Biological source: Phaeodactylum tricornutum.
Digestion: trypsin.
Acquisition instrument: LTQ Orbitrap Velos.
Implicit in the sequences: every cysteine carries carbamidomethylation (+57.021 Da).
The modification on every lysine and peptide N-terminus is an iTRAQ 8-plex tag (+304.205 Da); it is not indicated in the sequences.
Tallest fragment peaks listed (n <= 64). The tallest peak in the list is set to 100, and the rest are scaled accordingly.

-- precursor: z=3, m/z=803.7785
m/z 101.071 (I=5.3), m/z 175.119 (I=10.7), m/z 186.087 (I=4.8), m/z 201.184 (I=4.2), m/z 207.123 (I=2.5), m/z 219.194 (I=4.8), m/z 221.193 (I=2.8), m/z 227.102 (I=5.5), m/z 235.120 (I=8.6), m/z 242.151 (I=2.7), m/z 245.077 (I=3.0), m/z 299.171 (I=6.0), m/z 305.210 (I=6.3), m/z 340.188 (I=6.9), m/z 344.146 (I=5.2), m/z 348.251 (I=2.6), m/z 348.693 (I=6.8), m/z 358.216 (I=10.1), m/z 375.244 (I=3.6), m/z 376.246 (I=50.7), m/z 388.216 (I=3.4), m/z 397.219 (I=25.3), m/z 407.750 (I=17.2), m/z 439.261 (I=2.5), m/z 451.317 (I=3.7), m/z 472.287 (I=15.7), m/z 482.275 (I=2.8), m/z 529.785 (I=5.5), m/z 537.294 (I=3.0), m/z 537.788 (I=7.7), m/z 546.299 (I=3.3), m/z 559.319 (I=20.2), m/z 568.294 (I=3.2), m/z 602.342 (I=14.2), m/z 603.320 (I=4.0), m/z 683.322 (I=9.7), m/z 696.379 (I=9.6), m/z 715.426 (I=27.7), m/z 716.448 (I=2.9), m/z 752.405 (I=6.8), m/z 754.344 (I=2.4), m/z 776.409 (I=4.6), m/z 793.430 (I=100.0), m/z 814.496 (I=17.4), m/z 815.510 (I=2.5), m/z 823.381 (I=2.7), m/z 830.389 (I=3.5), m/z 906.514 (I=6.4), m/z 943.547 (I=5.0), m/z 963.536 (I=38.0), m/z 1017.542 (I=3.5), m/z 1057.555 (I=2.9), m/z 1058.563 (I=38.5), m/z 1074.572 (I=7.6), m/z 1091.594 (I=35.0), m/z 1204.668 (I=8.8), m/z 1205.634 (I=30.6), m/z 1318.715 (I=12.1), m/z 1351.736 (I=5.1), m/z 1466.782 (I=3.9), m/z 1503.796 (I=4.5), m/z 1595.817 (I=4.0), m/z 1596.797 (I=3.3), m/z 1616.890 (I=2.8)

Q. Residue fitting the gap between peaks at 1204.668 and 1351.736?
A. gap=147.068; residue=phenylalanine (F); residue mass=147.068

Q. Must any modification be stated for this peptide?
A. No modification to report.

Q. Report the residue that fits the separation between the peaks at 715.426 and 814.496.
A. The gap comes to 99.070. The residue that fits is valine (V), residue mass 99.068.

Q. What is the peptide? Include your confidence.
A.
1) APELVEDFIQGLPHSPTVR	99%

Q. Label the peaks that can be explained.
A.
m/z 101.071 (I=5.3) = imm(Q), m/z 175.119 (I=10.7) = y1, m/z 186.087 (I=4.8) = int QG, m/z 201.184 (I=4.2) = ?, m/z 207.123 (I=2.5) = int PH-28, m/z 219.194 (I=4.8) = ?, m/z 221.193 (I=2.8) = ?, m/z 227.102 (I=5.5) = int PE, m/z 235.120 (I=8.6) = int PH, m/z 242.151 (I=2.7) = int IQ, m/z 245.077 (I=3.0) = int ED, m/z 299.171 (I=6.0) = int IQG, m/z 305.210 (I=6.3) = tag ion, m/z 340.188 (I=6.9) = int PEL, m/z 344.146 (I=5.2) = int VED, m/z 348.251 (I=2.6) = a1, m/z 348.693 (I=6.8) = y6^2+, m/z 358.216 (I=10.1) = ?, m/z 375.244 (I=3.6) = ?, m/z 376.246 (I=50.7) = b1, m/z 388.216 (I=3.4) = y7-18^2+, m/z 397.219 (I=25.3) = y7^2+, m/z 407.750 (I=17.2) = ?, m/z 439.261 (I=2.5) = ?, m/z 451.317 (I=3.7) = ?, m/z 472.287 (I=15.7) = y4, m/z 482.275 (I=2.8) = y9^2+, m/z 529.785 (I=5.5) = ?, m/z 537.294 (I=3.0) = y10-18^2+, m/z 537.788 (I=7.7) = y10-17^2+, m/z 546.299 (I=3.3) = y10^2+, m/z 559.319 (I=20.2) = y5, m/z 568.294 (I=3.2) = int PELVE, m/z 602.342 (I=14.2) = b3, m/z 603.320 (I=4.0) = ?, m/z 683.322 (I=9.7) = int PELVED, m/z 696.379 (I=9.6) = y6, m/z 715.426 (I=27.7) = b4, m/z 716.448 (I=2.9) = ?, m/z 752.405 (I=6.8) = ?, m/z 754.344 (I=2.4) = ?, m/z 776.409 (I=4.6) = y7-17, m/z 793.430 (I=100.0) = y7, m/z 814.496 (I=17.4) = b5, m/z 815.510 (I=2.5) = ?, m/z 823.381 (I=2.7) = ?, m/z 830.389 (I=3.5) = ?, m/z 906.514 (I=6.4) = y8, m/z 943.547 (I=5.0) = b6, m/z 963.536 (I=38.0) = y9, m/z 1017.542 (I=3.5) = y18^2+, m/z 1057.555 (I=2.9) = ?, m/z 1058.563 (I=38.5) = b7, m/z 1074.572 (I=7.6) = y10-17, m/z 1091.594 (I=35.0) = y10, m/z 1204.668 (I=8.8) = y11, m/z 1205.634 (I=30.6) = b8, m/z 1318.715 (I=12.1) = b9, m/z 1351.736 (I=5.1) = y12, m/z 1466.782 (I=3.9) = y13, m/z 1503.796 (I=4.5) = b11, m/z 1595.817 (I=4.0) = y14, m/z 1596.797 (I=3.3) = ?, m/z 1616.890 (I=2.8) = b12

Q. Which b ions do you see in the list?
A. b1, b3, b4, b5, b6, b7, b8, b9, b11 and b12.

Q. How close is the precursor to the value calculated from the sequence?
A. The calculated m/z is 803.7742, so the error is +5.4 ppm.

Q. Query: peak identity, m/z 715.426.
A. Identity of m/z 715.426: b4 - the first 4 residues (APEL), charge 1+.